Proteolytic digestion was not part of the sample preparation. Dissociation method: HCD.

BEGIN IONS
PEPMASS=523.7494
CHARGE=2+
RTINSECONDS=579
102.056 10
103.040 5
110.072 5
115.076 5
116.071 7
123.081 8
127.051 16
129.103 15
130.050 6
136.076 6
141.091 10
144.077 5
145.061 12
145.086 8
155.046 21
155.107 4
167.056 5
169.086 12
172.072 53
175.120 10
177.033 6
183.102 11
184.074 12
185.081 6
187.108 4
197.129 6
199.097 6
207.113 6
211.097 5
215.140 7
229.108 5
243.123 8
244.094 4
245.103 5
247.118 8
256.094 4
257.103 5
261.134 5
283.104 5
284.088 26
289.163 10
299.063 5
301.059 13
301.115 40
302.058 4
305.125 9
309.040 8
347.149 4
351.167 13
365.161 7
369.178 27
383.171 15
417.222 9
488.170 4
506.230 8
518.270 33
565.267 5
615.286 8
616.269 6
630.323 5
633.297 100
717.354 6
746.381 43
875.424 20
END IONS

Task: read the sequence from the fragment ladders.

Precursor m/z 523.7494 at 2+ works out to 1045.484 Da neutral mass.

y fragments, read from the C-terminus, starting with one water and one proton (19.018):
y1 175.120: +156.102 = R
y2 289.163: +114.043 = N
y3 417.222: +128.059 = Q
y4 518.270: +101.048 = T
y5 633.297: +115.027 = D
y6 746.381: +113.084 = L/I
y7 875.424: +129.043 = E
Whole peptide (MH+) minus the last y ion: 171.07 = tentatively G + N, order unknown

b series, read from the N-terminus, beginning at a proton (1.007):
b2 172.072: +171.065 = tentatively G + N, order unknown
b3 301.115: +129.043 = E

Partial sequence: (171.065 Da)ELDTQNR. Each L may be isoleucine.

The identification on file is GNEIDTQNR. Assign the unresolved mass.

Gap 171.065 -> GN (171.064)
The peptide's calculated mass is 1045.479 Da.

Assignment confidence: near certain, 99%
Peak labels: 102.06 imm E | 144.08 a2 | 155.05 b2-NH3 | 172.07 b2 | 175.12 y1 | 244.09 internal NE | 283.10 b3-H2O | 284.09 b3-NH3 | 289.16 y2 | 301.12 b3 | 417.22 y3 | 518.27 y4 | 615.29 y5-H2O | 616.27 y5-NH3 | 633.30 y5 | 746.38 y6 | 875.42 y7